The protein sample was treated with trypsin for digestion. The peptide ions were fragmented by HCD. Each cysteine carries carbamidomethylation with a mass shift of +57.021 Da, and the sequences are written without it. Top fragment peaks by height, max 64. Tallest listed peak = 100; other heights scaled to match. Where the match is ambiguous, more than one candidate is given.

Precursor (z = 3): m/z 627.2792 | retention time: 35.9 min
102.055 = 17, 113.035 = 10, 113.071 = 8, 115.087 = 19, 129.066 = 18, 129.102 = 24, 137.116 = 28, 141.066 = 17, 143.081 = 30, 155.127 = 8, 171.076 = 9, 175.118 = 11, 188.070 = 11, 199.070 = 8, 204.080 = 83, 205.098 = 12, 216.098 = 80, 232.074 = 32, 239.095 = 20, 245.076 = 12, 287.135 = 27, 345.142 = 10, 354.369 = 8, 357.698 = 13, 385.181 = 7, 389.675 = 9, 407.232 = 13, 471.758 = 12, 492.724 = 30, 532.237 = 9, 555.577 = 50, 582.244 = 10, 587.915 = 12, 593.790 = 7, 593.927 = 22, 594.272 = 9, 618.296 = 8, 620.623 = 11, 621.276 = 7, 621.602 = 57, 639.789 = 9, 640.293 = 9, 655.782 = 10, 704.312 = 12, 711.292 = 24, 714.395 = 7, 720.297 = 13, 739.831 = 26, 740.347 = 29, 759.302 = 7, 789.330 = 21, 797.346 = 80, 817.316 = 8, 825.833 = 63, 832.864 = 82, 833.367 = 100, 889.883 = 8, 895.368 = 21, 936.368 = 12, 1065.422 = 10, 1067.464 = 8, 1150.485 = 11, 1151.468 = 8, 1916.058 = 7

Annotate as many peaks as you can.
175.12 y1 +R | 1150.49 y9 | 639.79 y10++ +K | 704.31 y11++ +E | 739.83 y12++ +A | 797.35 y13++ +N[Deamidated] | 832.86 y14++ +A | 555.58 y14+++ | 889.88 y15++ +N | 216.10 b2 +TN | 287.14 b3 +A | 199.07 b2-NH3 | 621.28 precursor-H2O+++ | 621.60 precursor-NH3+++ | 102.06 imm(E) | 640.29 y10++ iso1 | 833.37 y14++ iso1

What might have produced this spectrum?
TNAN[Deamidated]AEKTDEEEKEDR 99%